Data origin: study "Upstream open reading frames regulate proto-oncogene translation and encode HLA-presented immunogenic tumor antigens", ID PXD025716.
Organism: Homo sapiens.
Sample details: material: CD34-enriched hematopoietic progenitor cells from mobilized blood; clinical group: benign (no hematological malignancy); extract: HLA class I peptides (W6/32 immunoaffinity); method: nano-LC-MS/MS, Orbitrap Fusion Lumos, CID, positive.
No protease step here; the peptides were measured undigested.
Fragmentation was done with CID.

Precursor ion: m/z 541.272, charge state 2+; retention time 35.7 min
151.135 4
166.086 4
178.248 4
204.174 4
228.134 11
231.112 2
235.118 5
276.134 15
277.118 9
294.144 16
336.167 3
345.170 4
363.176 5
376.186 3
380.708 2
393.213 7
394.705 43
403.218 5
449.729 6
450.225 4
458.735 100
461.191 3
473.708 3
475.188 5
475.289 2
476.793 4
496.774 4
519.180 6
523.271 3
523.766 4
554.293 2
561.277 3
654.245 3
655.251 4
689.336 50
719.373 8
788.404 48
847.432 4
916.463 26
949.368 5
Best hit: HPQPTQVQF (prob. 0.90)
PTMs: none
Theoretical neutral mass: 1080.5352 Da
Matched intensity: 85%
Bond coverage: 6 of 8
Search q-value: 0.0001
Source protein: Host cell factor 1 (HCFC1, P51610)
Protein positions: 1040-1048
Protein's organism: Homo sapiens
Measured neutral mass: 1080.529 Da
Residues the ladder does not order: H1-P2, P4-T5
Annotated peaks: 458.735 [b8^2]; 689.336 [b6]; 788.404 [b7]; 394.705 [b7^2]; 916.463 [b8]; 294.144 [y2]; 276.134 [y2-H2O]; 228.134 [QV internal]; 277.118 [y2-NH3]; 719.373 [y6]; 393.213 [y3]; 449.729 [b8-H2O^2]; 363.176 [b3]; 235.118 [b2]; 345.170 [b6^2]; 166.086 [y1]; 450.225 [b8-NH3^2]; 847.432 [y7]; 376.186 [y3-NH3]; 336.167 [b6-H2O^2]; 561.277 [b5]; 554.293 [PTQVQ internal]